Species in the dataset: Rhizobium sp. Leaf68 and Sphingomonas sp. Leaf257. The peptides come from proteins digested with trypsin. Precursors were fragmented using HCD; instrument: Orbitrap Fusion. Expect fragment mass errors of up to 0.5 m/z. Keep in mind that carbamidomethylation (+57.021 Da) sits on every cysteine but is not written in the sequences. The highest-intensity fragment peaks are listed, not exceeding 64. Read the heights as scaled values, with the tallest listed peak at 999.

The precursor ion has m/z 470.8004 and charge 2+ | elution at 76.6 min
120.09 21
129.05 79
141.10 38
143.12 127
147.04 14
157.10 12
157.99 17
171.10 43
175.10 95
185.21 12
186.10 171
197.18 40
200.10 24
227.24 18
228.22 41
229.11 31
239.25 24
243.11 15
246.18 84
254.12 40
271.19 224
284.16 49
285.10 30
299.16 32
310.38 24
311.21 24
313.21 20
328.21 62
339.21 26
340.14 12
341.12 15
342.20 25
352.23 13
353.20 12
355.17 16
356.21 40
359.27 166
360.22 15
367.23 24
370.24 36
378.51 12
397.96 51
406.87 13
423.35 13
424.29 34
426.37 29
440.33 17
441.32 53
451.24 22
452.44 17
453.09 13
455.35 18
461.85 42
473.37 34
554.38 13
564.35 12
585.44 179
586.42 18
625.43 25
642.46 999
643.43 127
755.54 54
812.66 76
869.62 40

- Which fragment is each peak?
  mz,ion
175.10,y1 +R
246.18,y2 +A
359.27,y3 +L
585.44,y5 +LL
642.46,y6 +G
755.54,y7 +L
812.66,y8 +G
869.62,y9 +G
129.05,b2 +AG
186.10,b3 +G
299.16,b4 +L
356.21,b5 +G
228.22,y2-18
342.20,y3-17
625.43,y6-17
451.24,b6-18
271.19,a4
328.21,a5
441.32,a6
461.85,precursor-18(2+)
360.22,y3+i
586.42,y5+i
643.43,y6+i

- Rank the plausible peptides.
  AGGLGLLLAR
Certainty: 99%
Close rivals: -